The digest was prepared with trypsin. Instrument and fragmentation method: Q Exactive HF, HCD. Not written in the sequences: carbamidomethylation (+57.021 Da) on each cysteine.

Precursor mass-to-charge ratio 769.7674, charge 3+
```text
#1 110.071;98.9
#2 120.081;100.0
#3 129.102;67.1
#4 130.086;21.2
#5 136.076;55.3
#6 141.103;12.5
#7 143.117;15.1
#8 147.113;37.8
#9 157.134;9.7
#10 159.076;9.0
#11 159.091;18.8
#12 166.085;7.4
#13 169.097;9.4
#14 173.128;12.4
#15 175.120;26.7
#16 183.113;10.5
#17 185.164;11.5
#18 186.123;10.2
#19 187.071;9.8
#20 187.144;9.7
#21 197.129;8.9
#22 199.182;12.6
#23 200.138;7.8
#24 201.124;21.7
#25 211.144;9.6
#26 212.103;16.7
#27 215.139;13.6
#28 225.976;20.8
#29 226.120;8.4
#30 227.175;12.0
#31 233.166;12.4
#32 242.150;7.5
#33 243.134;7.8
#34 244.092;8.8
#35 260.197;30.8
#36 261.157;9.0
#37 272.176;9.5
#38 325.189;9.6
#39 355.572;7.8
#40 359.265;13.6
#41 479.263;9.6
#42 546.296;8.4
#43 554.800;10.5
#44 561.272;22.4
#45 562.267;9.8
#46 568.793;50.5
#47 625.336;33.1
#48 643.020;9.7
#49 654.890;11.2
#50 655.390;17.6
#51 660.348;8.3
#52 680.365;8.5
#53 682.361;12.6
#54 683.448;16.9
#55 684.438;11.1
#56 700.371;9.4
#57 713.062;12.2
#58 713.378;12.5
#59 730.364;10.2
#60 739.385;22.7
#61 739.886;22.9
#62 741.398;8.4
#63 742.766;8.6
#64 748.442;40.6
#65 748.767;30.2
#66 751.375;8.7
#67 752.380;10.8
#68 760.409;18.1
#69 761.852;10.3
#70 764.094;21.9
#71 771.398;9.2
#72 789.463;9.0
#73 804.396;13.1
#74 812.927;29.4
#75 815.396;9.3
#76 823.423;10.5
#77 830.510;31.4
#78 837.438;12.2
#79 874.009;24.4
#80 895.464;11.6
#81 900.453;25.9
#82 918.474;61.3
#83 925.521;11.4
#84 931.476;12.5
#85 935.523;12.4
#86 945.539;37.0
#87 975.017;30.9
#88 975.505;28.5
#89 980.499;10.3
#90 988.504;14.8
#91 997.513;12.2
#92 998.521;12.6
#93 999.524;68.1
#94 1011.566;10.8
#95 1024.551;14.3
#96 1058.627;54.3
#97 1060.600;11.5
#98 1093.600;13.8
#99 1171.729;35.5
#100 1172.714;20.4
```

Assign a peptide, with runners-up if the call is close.
1) KGM(ox)LDPLEVHLLDFPNIVIK: 99%

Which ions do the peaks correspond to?
110.071: H immonium, 120.081: F immonium, 129.102: y1-18, 130.086: y1-17, 147.113: y1, 169.097: b2-17, 186.123: b2, 199.182: internal LL-28, 211.144: internal PL, 212.103: internal PN, 215.139: internal LE-28, 227.175: internal LL, 243.134: internal LE, 260.197: y2, 325.189: internal PNI, 359.265: y3, 479.263: internal LEVH, 561.272: b5, 568.793: b10(2+), 625.336: b11(2+), 654.890: y11(2+), 655.390: y11(2+)+i, 683.448: y6, 739.385: b13(2+), 739.886: b13(2+)+i, 764.094: precursor-17(3+), 812.927: b14(2+), 830.510: y7, 874.009: y15(2+), 900.453: b8, 918.474: b16(2+), 935.523: b9-64, 945.539: y8, 975.017: b17(2+), 999.524: b9, 1024.551: b18(2+), 1058.627: y9

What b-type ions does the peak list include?
b2, b5, b8, b9, b10, b11, b13, b14, b16, b17 and b18.

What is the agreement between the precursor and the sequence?
A theoretical m/z of 769.7642 puts the error at +4.1 ppm.

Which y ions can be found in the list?
y1, y2, y3, y6, y7, y8, y9, y11 and y15.